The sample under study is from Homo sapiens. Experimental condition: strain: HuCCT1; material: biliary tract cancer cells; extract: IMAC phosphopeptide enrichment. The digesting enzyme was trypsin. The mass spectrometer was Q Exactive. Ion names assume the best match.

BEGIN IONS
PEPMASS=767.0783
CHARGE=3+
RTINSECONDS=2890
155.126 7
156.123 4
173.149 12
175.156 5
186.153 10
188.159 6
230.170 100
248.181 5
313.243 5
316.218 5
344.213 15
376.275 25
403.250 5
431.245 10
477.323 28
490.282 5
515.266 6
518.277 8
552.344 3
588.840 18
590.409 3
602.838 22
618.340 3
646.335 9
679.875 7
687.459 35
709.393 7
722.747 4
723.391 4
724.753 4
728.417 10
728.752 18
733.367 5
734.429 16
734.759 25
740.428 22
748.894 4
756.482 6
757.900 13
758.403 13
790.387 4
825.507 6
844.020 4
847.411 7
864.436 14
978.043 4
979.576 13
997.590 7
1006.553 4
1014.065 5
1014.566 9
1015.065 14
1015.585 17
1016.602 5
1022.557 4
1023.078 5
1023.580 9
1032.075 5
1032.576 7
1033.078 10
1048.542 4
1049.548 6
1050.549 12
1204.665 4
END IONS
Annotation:
- intact tag, 230.17
- a1, 316.22
- b1, 344.21
- y1, 376.28
- a2, 403.25
- b2, 431.25
- y2, 477.32
- a3, 490.28
- b3, 518.28
- y3, 590.41
- b8(2+), 602.84
- a4, 618.34
- b4, 646.34
- b10(2+), 679.88
- y4, 687.46
- b11(2+), 723.39
- b5, 733.37
- y5-H3PO4, 756.48
- b12-H3PO4(2+), 757.90
- b12-H3PO4(2+) 13C, 758.40
- b6, 790.39
- b7, 847.41
- y8-H3PO4, 997.59
- b8, 1204.67
Assignment: [+229.1629]-NSSQSGGK[+229.1629]PGSS[+79.9663]PITK[+229.1629]
How sure: confident
Other possibilities: nothing close
Elemental formula: C86[13C]12H167N23[15N]3O34P
Calculated mass: 2298.2189 Da
Share of listed intensity explained: 50%
Bonds covered: 14 of 15
Protein match: Mediator of RNA polymerase II transcription subunit 1 (MED1, Q15648)
Residues: 1145-1160
Order taken from the database: P9-G10